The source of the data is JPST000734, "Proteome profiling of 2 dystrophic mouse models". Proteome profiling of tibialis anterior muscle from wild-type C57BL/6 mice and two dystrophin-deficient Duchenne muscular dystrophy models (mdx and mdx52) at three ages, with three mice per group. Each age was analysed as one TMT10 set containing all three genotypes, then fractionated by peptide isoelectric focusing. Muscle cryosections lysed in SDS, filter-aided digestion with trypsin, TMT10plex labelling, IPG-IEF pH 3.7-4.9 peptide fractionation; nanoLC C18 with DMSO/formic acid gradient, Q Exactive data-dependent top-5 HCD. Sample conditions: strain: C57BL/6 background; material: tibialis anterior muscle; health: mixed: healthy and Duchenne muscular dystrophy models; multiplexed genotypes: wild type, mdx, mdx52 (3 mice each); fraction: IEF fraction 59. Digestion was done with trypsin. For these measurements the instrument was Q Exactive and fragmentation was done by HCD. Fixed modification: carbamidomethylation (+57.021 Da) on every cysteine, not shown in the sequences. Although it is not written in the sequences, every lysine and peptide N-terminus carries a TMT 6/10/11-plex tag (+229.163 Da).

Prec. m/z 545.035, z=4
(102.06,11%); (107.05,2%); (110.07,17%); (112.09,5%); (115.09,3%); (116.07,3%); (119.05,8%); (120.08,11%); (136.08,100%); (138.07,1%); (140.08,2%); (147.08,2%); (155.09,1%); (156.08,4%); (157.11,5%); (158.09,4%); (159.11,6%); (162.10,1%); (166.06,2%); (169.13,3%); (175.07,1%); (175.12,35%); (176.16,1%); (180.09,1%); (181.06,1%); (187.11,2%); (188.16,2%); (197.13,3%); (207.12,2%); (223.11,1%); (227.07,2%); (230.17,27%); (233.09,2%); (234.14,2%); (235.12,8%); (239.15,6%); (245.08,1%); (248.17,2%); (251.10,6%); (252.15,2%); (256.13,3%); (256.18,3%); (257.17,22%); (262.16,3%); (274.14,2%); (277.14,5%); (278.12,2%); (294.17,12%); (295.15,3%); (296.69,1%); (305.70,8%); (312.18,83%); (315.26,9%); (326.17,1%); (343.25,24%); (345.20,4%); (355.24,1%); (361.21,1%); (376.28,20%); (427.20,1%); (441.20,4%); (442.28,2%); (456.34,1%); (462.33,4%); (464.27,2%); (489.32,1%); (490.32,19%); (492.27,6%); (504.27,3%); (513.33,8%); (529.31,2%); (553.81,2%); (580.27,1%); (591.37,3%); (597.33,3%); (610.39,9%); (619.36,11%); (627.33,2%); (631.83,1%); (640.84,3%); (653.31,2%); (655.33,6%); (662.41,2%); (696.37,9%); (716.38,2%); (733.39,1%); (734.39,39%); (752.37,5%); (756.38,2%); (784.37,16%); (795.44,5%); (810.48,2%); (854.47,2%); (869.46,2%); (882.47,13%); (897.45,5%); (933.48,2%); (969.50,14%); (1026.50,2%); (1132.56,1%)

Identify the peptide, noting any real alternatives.
#1 LFEDYSSVVRPVEDHR (99%)

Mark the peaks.
102.06 is immonium E; 110.07 is immonium H; 112.09 is immonium R-NH3; 120.08 is immonium F; 136.08 is immonium Y; 147.08 is internal SS-CO; 157.11 is y1-H2O; 158.09 is y1-NH3; 159.11 is internal SV-CO; 169.13 is internal PV-CO; 175.07 is internal SS; 175.12 is y1; 187.11 is internal SV; 197.13 is internal PV; 223.11 is internal YS-CO; 227.07 is internal ED-H2O; 230.17 is cleaved tag; 233.09 is internal YS-H2O; 245.08 is internal ED; 251.10 is internal YS; 256.13 is internal SSV-H2O; 256.18 is internal VR; 274.14 is internal SSV; 294.17 is y2-H2O; 295.15 is y2-NH3; 312.18 is y2; 315.26 is a1; 326.17 is internal PVE; 343.25 is b1; 355.24 is internal VVR; 427.20 is y3; 441.20 is internal PVED; 442.28 is internal SVVR; 462.33 is a2; 490.32 is b2; 504.27 is y8++; 553.81 is y9++; 591.37 is a3; 597.33 is y10++; 619.36 is b3; 631.83 is y11-H2O++; 640.84 is y11++; 716.38 is b4-H2O; 734.39 is b4; 752.37 is y6; 933.48 is b14++